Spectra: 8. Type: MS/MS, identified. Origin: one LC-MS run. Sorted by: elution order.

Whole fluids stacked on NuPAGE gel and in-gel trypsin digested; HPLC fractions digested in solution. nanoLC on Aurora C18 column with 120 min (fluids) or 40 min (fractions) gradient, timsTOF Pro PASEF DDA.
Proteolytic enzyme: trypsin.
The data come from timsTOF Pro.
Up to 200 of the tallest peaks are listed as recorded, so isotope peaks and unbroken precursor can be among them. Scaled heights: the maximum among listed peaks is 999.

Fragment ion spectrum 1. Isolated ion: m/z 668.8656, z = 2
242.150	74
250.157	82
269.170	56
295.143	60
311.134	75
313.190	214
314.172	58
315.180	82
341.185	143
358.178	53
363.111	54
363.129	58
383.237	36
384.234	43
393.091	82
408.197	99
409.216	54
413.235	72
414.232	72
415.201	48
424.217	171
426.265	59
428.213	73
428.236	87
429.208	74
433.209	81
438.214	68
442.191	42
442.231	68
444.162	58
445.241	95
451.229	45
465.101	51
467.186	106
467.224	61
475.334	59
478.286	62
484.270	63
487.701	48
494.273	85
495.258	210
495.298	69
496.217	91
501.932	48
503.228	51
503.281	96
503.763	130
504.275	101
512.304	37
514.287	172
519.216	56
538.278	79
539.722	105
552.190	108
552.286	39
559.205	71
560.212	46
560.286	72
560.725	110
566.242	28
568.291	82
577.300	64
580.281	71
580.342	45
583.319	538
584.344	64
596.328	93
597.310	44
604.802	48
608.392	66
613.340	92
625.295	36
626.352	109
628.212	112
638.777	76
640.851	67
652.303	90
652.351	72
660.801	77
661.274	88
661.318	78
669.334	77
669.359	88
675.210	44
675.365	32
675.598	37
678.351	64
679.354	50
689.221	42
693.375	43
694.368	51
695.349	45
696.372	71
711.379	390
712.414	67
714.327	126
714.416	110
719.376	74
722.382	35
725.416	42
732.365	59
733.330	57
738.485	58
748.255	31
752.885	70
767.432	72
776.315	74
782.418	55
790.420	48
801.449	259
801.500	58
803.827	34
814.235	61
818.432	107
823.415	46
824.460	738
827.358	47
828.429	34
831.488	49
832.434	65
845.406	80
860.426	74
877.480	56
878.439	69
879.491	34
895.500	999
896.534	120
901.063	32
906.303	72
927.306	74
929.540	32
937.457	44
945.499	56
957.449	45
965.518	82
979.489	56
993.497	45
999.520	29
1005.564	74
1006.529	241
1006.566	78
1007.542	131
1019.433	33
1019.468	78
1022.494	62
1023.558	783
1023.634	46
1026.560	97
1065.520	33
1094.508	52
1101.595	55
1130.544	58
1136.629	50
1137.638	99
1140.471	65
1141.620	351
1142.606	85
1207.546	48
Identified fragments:
* 383.237 = y3
* 583.319 = y5
* 711.379 = y6
* 824.460 = y7
* 895.500 = y8
* 1023.558 = y9
* 314.172 = b3
* 442.231 = b4
* 626.352 = b6
* 494.273 = y4-H2O
* 693.375 = y6-H2O
* 1006.529 = y9-NH3
* 503.281 = y9-H2O++
* 424.217 = b4-H2O
* 495.258 = b5-H2O
* 937.457 = b9-NH3
* 414.232 = a4
* 313.190 = internal AIQ
* 428.213 = internal QAEV
Proposed peptide: EAIQAIQAEVHK 0.90
Theoretical neutral mass: 1335.7147 Da

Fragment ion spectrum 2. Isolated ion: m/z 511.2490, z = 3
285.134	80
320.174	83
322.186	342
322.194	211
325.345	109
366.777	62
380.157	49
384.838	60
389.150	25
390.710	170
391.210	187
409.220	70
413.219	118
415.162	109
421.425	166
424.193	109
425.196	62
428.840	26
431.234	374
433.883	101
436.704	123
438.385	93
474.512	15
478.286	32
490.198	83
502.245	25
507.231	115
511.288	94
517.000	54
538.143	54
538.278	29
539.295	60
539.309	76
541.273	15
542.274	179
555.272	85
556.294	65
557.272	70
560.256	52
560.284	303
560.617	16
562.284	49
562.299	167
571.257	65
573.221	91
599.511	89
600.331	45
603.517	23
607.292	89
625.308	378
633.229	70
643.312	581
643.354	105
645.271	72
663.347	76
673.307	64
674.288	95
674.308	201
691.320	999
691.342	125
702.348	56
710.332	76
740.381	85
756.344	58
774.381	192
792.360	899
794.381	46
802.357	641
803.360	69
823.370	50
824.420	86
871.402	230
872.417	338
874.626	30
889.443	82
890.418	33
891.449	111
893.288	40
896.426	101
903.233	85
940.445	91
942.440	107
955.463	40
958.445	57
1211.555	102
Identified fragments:
* 431.234 = y3
* 560.284 = y4
* 691.320 = y5
* 792.360 = y6
* 322.186 = b3
* 409.220 = b4
* 556.294 = b5
* 643.312 = b6
* 740.381 = b7
* 542.274 = y4-H2O
* 673.307 = y5-H2O
* 674.288 = y5-NH3
* 871.402 = y7-H2O
* 436.704 = y7-NH3++
* 958.445 = y8-H2O
* 391.210 = b4-H2O
* 538.278 = b5-H2O
* 625.308 = b6-H2O
* 1211.555 = b11-H2O
* 389.150 = internal MEQ
* 490.198 = internal TMEQ
Proposed peptide: AHISFSPTMEQQR 0.98
Theoretical neutral mass: 1530.7249 Da

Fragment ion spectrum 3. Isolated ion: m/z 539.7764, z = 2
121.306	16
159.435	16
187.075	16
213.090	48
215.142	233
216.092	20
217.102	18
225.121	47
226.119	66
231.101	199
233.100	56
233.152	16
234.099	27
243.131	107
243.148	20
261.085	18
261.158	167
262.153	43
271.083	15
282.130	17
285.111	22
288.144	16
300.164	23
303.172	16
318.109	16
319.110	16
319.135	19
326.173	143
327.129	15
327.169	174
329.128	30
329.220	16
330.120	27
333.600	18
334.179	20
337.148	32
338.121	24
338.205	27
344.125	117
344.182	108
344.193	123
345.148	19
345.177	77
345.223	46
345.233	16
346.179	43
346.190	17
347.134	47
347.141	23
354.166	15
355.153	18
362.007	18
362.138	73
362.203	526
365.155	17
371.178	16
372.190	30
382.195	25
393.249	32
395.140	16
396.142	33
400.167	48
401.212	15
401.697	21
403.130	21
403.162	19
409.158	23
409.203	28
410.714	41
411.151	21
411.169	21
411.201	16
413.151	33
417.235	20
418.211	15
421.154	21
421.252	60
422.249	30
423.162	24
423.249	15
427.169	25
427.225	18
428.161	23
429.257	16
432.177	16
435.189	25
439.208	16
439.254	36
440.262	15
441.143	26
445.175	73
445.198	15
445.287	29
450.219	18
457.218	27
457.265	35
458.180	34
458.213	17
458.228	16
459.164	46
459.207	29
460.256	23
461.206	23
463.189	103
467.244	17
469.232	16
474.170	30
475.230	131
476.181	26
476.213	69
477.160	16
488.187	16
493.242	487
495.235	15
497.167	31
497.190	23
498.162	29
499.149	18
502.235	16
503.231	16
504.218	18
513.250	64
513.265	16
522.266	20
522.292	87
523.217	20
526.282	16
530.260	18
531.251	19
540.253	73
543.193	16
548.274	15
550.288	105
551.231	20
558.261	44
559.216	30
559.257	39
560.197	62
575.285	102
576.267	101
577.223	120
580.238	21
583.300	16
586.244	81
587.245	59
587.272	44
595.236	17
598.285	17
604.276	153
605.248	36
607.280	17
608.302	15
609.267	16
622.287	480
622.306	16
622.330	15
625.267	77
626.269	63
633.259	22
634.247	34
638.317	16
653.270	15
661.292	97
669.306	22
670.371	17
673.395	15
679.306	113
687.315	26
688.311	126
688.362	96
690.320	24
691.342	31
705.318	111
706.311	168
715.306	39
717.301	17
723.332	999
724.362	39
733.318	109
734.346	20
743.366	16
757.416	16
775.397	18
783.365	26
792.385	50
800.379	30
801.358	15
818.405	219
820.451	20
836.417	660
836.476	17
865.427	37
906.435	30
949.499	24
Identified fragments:
* 261.158 = y2
* 362.203 = y3
* 493.242 = y4
* 622.287 = y5
* 723.332 = y6
* 836.417 = y7
* 949.499 = y8
* 243.131 = b2
* 457.265 = b4
* 344.193 = y3-H2O
* 345.177 = y3-NH3
* 475.230 = y4-H2O
* 476.213 = y4-NH3
* 604.276 = y5-H2O
* 705.318 = y6-H2O
* 706.311 = y6-NH3
* 225.121 = b2-H2O
* 338.205 = b3-H2O
* 439.254 = b4-H2O
* 800.379 = b7-H2O
* 326.173 = internal LTE-H2O
* 329.128 = internal MTN-H2O
* 344.125 = internal TEM-H2O
* 344.182 = internal LTE
* 347.141 = internal MTN
* 362.138 = internal TEM
* 476.181 = internal EMTN
* 440.262 = b4-H2O isotope
Proposed peptide: EILTEMTNK 0.99
Theoretical neutral mass: 1077.5376 Da

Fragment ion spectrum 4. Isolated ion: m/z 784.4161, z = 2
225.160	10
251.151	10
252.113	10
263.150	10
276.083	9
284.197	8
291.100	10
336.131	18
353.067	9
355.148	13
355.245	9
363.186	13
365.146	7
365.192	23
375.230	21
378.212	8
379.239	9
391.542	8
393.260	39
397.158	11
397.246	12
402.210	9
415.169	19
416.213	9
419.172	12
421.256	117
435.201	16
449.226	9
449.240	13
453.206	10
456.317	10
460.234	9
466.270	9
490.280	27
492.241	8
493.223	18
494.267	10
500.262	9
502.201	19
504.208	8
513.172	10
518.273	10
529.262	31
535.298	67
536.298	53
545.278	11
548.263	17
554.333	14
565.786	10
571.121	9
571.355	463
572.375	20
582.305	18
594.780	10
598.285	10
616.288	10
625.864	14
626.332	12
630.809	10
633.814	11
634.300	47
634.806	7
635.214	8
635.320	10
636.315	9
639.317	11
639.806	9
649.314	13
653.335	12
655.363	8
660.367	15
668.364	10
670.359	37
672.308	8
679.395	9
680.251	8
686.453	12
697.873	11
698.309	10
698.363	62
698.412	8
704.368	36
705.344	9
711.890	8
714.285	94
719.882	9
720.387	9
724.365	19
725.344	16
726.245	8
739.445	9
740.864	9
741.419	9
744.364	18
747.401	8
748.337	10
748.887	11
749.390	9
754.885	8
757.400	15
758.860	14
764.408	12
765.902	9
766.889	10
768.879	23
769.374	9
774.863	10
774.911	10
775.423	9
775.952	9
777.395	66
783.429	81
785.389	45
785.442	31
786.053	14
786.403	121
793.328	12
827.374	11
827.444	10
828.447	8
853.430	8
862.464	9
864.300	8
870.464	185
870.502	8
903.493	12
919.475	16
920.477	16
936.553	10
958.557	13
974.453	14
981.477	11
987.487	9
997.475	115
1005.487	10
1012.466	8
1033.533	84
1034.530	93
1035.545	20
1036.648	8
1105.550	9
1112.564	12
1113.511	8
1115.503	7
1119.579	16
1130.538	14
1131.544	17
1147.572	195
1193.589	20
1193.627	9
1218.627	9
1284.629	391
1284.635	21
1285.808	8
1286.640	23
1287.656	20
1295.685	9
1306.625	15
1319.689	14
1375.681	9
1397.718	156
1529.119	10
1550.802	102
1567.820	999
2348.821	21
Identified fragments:
* 375.230 = y3
* 571.355 = y5
* 870.464 = y8
* 1033.533 = y9
* 1147.572 = y10
* 1284.635 = y11
* 1397.718 = y12
* 748.887 = y13++
* 284.197 = b3
* 421.256 = b4
* 535.298 = b5
* 698.363 = b6
* 997.475 = b9
* 1193.589 = b11
* 554.333 = y5-NH3
* 668.364 = y6-H2O
* 853.430 = y8-NH3
* 1130.538 = y10-NH3
* 633.814 = y11-H2O++
* 634.300 = y11-NH3++
* 518.273 = b5-NH3
* 639.317 = b12-NH3++
* 1375.681 = b13-H2O
* 393.260 = a4
* 1567.820 = p
* 365.146 = internal NYS
* 365.192 = internal LHN
* 397.246 = internal PVTV
* 415.169 = internal HNY
* 502.201 = internal HNYS
* 634.806 = y11-NH3++ isotope
* 749.390 = y13++ isotope
* 1034.530 = y9 isotope
* 1131.544 = y10-NH3 isotope
Proposed peptide: AVLHNYSPDPVTVR 0.99
Theoretical neutral mass: 1566.8154 Da

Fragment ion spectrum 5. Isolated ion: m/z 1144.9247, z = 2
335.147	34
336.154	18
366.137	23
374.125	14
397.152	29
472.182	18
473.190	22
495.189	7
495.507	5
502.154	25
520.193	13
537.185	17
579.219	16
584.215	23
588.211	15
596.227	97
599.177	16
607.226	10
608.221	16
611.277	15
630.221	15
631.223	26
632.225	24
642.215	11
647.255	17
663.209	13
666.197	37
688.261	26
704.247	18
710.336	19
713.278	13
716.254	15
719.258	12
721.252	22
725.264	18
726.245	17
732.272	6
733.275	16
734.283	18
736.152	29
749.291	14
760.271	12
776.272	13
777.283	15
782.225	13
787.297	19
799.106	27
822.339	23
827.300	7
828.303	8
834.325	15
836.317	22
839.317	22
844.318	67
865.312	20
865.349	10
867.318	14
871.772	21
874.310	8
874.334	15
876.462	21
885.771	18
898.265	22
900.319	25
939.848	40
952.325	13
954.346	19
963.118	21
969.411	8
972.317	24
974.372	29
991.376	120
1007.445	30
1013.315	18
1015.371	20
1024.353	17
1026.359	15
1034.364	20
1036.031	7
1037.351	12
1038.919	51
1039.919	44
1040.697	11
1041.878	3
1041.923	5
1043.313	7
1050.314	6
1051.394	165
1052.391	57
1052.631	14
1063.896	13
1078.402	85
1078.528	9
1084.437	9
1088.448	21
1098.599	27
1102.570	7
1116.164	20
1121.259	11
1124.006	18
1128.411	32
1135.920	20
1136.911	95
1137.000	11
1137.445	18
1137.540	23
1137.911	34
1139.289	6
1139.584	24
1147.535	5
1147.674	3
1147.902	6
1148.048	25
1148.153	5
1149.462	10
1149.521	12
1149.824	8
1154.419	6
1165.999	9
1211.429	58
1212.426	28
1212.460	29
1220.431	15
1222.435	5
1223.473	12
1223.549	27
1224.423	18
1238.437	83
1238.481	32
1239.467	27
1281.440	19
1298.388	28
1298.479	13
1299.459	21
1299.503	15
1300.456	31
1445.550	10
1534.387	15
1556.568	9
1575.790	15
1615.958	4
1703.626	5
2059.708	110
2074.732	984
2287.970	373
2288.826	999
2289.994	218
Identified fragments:
* 335.147 = y2
* 596.227 = y4
* 725.264 = y5
* 839.317 = y6
* 954.346 = y7
* 1051.394 = y8
* 1211.429 = y9
* 1298.479 = y10
* 1445.550 = y11
* 787.297 = y12++
* 2074.732 = y16
* 472.182 = b4
* 716.254 = b6
* 844.318 = b7
* 991.376 = b8
* 1078.402 = b9
* 1238.437 = b10
* 1034.364 = y8-NH3
* 1281.440 = y10-NH3
* 1556.568 = y12-NH3
* 900.319 = y14-H2O++
* 827.300 = b7-NH3
* 974.372 = b8-NH3
* 1220.431 = b10-H2O
* 688.261 = a6
* 1135.920 = p-H2O++
* 2288.826 = p
* 630.221 = internal PC(cam)DEQ
* 777.283 = internal PC(cam)DEQF
* 1052.391 = y8 isotope
* 1212.426 = y9 isotope
Proposed peptide: DVPC(cam)DEQFSC(cam)PDNETC(cam)C(cam)R 0.99
Theoretical neutral mass: 2287.8239 Da

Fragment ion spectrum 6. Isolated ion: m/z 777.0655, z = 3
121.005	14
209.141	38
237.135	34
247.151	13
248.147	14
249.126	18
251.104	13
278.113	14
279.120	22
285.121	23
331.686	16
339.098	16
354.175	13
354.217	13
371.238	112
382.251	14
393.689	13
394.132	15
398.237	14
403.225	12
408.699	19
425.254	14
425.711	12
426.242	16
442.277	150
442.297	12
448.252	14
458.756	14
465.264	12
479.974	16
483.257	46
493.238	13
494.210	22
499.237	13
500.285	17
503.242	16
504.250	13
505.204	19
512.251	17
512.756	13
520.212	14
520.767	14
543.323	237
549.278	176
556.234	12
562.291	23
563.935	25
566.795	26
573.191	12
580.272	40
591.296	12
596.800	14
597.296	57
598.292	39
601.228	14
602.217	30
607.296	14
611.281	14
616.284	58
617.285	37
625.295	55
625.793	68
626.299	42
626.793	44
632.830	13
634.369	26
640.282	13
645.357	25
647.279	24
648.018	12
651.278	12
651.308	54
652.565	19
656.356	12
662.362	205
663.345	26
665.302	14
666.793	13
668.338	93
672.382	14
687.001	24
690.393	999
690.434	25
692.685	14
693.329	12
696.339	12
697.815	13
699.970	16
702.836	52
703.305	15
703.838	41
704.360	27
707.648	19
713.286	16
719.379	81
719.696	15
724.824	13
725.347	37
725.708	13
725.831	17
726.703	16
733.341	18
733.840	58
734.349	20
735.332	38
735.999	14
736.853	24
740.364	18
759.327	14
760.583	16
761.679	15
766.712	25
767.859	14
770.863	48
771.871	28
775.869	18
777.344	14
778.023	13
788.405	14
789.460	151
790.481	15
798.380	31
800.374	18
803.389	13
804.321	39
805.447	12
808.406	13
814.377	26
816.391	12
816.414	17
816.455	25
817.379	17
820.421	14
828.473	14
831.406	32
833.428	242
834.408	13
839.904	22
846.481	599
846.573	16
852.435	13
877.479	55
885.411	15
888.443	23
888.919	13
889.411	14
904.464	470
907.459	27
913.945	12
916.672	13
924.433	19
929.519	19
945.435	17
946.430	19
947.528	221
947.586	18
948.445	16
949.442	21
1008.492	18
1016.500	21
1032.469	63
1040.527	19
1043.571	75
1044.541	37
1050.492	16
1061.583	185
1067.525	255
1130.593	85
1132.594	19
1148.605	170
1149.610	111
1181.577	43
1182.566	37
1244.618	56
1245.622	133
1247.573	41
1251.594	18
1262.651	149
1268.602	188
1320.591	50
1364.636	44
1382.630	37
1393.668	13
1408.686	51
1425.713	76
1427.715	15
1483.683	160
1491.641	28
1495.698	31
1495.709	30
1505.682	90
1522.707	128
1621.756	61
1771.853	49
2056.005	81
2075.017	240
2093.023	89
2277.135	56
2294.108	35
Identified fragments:
* 371.238 = y3
* 442.277 = y4
* 543.323 = y5
* 690.393 = y6
* 789.460 = y7
* 846.481 = y8
* 947.528 = y9
* 1061.583 = y10
* 1148.605 = y11
* 1262.651 = y12
* 1425.713 = y13
* 834.408 = y16++
* 2093.023 = y20
* 237.135 = b2
* 549.278 = b5
* 662.362 = b6
* 331.686 = b6++
* 719.379 = b7
* 833.428 = b8
* 904.464 = b9
* 1067.525 = b10
* 1181.577 = b11
* 591.296 = b11++
* 1268.602 = b12
* 1382.630 = b13
* 1483.683 = b14
* 770.863 = b15++
* 2056.005 = b20
* 354.217 = y3-NH3
* 425.254 = y4-NH3
* 672.382 = y6-H2O
* 828.473 = y8-H2O
* 929.519 = y9-H2O
* 465.264 = y9-H2O++
* 1043.571 = y10-H2O
* 1044.541 = y10-NH3
* 1130.593 = y11-H2O
* 1245.622 = y12-NH3
* 1408.686 = y13-NH3
* 704.360 = y13-H2O++
* 740.364 = y14-NH3++
* 2075.017 = y20-H2O
* 816.391 = b8-NH3
* 408.699 = b8-NH3++
* 1050.492 = b10-NH3
* 625.793 = b12-H2O++
* 1364.636 = b13-H2O
* 733.341 = b14-H2O++
* 733.840 = b14-NH3++
* 1522.707 = b15-H2O
* 1621.756 = b16-H2O
* 885.411 = b17-NH3++
* 209.141 = a2
* 634.369 = a6
* 249.126 = internal FT
* 278.113 = internal YN
* 483.257 = internal PTNIG
* 597.296 = internal PTNIGN
* 626.299 = b12-H2O++ isotope
* 1149.610 = y11 isotope
Proposed peptide: HVPTNIGNAYNSNTGVFTAPVR 0.99
Theoretical neutral mass: 2328.1611 Da

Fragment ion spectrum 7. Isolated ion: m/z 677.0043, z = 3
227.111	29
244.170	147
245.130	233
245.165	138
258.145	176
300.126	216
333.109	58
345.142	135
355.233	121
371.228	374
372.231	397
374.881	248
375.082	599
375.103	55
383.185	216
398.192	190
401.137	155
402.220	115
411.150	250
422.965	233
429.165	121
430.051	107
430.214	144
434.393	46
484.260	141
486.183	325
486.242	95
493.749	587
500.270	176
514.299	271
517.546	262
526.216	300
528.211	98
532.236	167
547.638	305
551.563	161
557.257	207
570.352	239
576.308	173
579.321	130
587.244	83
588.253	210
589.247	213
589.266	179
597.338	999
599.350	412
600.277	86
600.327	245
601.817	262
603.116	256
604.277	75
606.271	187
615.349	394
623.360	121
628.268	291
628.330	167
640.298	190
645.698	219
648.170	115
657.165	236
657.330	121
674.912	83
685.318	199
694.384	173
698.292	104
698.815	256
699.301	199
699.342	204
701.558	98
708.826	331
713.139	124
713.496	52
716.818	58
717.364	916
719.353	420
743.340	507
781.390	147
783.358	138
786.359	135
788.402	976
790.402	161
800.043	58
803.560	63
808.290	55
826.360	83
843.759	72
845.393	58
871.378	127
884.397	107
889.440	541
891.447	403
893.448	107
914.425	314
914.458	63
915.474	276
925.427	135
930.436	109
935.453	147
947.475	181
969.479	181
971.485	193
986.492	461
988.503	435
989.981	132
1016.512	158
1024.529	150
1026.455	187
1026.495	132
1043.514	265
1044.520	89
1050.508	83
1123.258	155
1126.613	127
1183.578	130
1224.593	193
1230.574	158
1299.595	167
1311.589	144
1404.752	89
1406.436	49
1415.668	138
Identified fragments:
* 244.170 = y2
* 604.277 = y5
* 717.364 = y6
* 788.402 = y7
* 889.440 = y8
* 986.492 = y9
* 493.749 = y9++
* 1230.574 = y11
* 258.145 = b2
* 371.228 = b3
* 615.349 = b5
* 914.458 = b8
* 1043.514 = b9
* 587.244 = y5-NH3
* 699.342 = y6-H2O
* 969.479 = y9-NH3
* 1299.595 = y12-H2O
* 698.815 = y13-H2O++
* 597.338 = b5-H2O
* 694.384 = b6-H2O
* 1026.495 = b9-NH3
* 1224.593 = b11-NH3
* 429.165 = internal PSDE
* 430.214 = internal ALMN
* 526.216 = internal PSDEP
* 1044.520 = b9 isotope
Proposed peptide: EKLPFPSDEPTALMNDPK 0.99
Theoretical neutral mass: 2027.9874 Da

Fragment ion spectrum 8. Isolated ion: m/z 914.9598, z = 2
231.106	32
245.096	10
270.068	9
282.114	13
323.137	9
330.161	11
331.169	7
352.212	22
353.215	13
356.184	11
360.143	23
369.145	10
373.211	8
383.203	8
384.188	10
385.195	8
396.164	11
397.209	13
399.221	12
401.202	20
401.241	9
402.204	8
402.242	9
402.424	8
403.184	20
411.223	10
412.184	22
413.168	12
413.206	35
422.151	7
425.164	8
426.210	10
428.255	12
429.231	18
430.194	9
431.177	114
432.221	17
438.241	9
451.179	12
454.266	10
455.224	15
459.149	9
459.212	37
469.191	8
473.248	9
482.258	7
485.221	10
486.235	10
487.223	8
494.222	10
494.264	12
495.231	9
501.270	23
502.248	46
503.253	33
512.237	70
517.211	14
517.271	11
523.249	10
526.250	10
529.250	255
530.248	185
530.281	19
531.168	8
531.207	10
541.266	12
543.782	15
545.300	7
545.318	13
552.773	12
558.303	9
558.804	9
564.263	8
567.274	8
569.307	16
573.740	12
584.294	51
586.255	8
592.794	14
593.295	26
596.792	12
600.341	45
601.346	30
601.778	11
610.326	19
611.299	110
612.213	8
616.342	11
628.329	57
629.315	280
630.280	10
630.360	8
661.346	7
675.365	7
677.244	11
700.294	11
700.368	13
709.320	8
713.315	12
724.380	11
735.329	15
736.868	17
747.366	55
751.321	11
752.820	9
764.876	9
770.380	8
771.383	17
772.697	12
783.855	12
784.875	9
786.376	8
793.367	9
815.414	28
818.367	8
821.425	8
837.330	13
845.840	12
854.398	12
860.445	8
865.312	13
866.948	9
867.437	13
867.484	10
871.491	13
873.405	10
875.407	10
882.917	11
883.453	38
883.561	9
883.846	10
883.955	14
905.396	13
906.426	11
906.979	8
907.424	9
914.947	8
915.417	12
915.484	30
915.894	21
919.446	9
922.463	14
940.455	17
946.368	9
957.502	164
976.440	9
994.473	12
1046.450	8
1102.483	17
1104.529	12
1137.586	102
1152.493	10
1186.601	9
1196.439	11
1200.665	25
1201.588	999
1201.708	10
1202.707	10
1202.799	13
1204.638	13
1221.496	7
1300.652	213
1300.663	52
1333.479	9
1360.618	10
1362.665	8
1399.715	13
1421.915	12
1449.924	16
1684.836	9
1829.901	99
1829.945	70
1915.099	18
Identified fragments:
* 432.221 = y4
* 545.300 = y5
* 747.366 = y7
* 860.445 = y8
* 957.502 = y9
* 1104.529 = y10
* 552.773 = y10++
* 1201.588 = y11
* 1300.652 = y12
* 1399.715 = y13
* 700.368 = y13++
* 430.194 = b4
* 628.329 = b6
* 1137.586 = y11-CH4SO
* 592.794 = y11-NH3++
* 412.184 = b4-H2O
* 413.168 = b4-NH3
* 512.237 = b5-NH3
* 610.326 = b6-H2O
* 611.299 = b6-NH3
* 854.398 = b8-H2O
* 245.096 = internal PM(ox)
* 413.206 = internal PLSD
* 431.177 = internal SDID
Proposed peptide: AETQVVPM(ox)PLSDIDAAR 0.90
Theoretical neutral mass: 1827.9037 Da
Probable co-eluting peptide: DMTEAEMGVYSVEVNR, charge 2, m/z 915.41; its peaks: y4 517.271, y5 616.342, b6 677.244, b8 865.312